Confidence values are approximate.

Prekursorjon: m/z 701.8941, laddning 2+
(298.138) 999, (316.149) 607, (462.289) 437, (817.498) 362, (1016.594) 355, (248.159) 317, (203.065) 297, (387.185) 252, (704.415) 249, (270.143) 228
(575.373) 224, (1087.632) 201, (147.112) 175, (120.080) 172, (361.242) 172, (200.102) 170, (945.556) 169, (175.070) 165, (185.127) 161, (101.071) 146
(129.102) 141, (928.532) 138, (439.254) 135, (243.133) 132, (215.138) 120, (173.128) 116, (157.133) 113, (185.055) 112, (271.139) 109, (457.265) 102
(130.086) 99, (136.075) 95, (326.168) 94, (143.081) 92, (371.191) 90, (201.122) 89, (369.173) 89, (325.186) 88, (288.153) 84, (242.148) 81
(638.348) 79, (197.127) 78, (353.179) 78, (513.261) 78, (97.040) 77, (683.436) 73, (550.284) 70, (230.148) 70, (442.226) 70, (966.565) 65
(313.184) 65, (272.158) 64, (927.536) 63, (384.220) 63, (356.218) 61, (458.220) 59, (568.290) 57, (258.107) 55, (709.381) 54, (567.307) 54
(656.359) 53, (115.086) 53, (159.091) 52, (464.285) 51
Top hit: DSLAAQLEITLTK
Chance of being right: 0.99
Lower-ranked matches: n/a
Mods: none | Elemental formula: C61H107N15O22 | Monoisotopic mass: 1401.7715 Da | Matched intensity: 82% | Protein: Rho-associated protein kinase 2 (ROCK2, O75116) | Position in protein: 909-921 | Protein's organism: Homo sapiens | Neutral mass: 1401.774 Da | Residues whose order the peaks leave open: D1-S2
Fragment ions:
(298.138) 999 <b3-H2O>, (316.149) 607 <b3>, (462.289) 437 <y4>, (817.498) 362 <y7>, (1016.594) 355 <y9>, (248.159) 317 <y2>, (203.065) 297 <b2>, (387.185) 252 <b4>, (704.415) 249 <y6>, (270.143) 228 <n/a>
(575.373) 224 <y5>, (1087.632) 201 <y10>, (147.112) 175 <y1>, (120.080) 172 <n/a>, (361.242) 172 <y3>, (200.102) 170 <internal AQ>, (945.556) 169 <y8>, (175.070) 165 <a2>, (185.127) 161 <internal LA>, (101.071) 146 <Imm-Q>
(129.102) 141 <y1-H2O>, (928.532) 138 <y8-NH3>, (439.254) 135 <n/a>, (243.133) 132 <internal LE>, (215.138) 120 <internal IT>, (173.128) 116 <internal SL-CO>, (157.133) 113 <internal LA-CO>, (185.055) 112 <b2-H2O>, (271.139) 109 <internal AAQ>, (457.265) 102 <internal LEIT>
(130.086) 99 <y1-NH3>, (136.075) 95 <n/a>, (326.168) 94 <n/a>, (143.081) 92 <internal AA>, (371.191) 90 <internal QLE>, (201.122) 89 <internal SL>, (369.173) 89 <b4-H2O>, (325.186) 88 <n/a>, (288.153) 84 <a3>, (242.148) 81 <internal QL>
(638.348) 79 <n/a>, (197.127) 78 <internal IT-H2O>, (353.179) 78 <internal QLE-H2O>, (513.261) 78 <n/a>, (97.040) 77 <n/a>, (683.436) 73 <n/a>, (550.284) 70 <n/a>, (230.148) 70 <y2-H2O>, (442.226) 70 <internal AQLE>, (966.565) 65 <n/a>
(313.184) 65 <internal AQL>, (272.158) 64 <internal SLA>, (927.536) 63 <n/a>, (384.220) 63 <internal LAAQ>, (356.218) 61 <internal LEI>, (458.220) 59 <b5>, (568.290) 57 <n/a>, (258.107) 55 <n/a>, (709.381) 54 <n/a>, (567.307) 54 <n/a>
(656.359) 53 <n/a>, (115.086) 53 <internal AA-CO>, (159.091) 52 <n/a>, (464.285) 51 <n/a>

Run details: Sample organism: Homo sapiens. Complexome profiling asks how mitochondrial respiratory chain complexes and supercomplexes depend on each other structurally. The sample: run type: fraction series; strain: 143B osteosarcoma-derived cybrid; genotype: lacking mitochondrial MT-CO2 (Cox2); extract: blue-native gel slice, in-gel tryptic digest; fraction: 37. enzyme=trypsin. Acquisition details: instrument Q Exactive, fragmentation HCD.